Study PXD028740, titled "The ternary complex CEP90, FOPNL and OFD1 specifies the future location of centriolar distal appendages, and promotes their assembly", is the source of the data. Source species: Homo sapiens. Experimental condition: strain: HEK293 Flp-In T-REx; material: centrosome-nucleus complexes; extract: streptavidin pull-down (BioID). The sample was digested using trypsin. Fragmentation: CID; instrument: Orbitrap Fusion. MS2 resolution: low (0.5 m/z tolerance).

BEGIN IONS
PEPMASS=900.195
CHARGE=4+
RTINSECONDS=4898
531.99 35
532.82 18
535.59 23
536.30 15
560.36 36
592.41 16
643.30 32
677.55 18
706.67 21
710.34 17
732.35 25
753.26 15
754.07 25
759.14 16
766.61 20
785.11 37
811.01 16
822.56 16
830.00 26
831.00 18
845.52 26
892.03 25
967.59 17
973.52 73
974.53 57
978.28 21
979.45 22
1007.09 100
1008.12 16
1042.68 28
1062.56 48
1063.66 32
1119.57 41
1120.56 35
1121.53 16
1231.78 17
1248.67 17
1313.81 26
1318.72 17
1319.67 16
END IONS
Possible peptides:
1. HGGPSAPGALQPLTSGSAGPAQPGSVAGAGPGPTEGFTEK (90%)
Mods: none
Elemental formula: C155H241N45O54
Theoretical neutral mass: 3596.7496 Da
Intensity explained: 52%
Cleavages seen: 10 of 39
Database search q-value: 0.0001
Protein match: Zinc finger SWIM domain-containing protein 8 (ZSWIM8, A7E2V4)
Position in protein: 1044-1083
Taxon: Homo sapiens
Residues the ladder does not order: H1-A9, P12-L13, T14-G19, P20-Q22, P23-V26, A27-A29, P31-T34, E35-K40
Fragment ions:
- 710.34: y6
- 1062.56: y10
- 531.99: y10²⁺
- 1119.57: y11
- 560.36: y11²⁺
- 1318.72: y14
- 830.00: y18²⁺
- 978.28: y21²⁺
- 732.35: b9
- 845.52: b10
- 973.52: b11
- 592.41: b13²⁺
- 822.56: b19²⁺
- 643.30: b8-H2O or b14²⁺
- 974.53: b11 13C
- 1063.66: y10 13C
- 1120.56: y11 13C
- 1319.67: y14 13C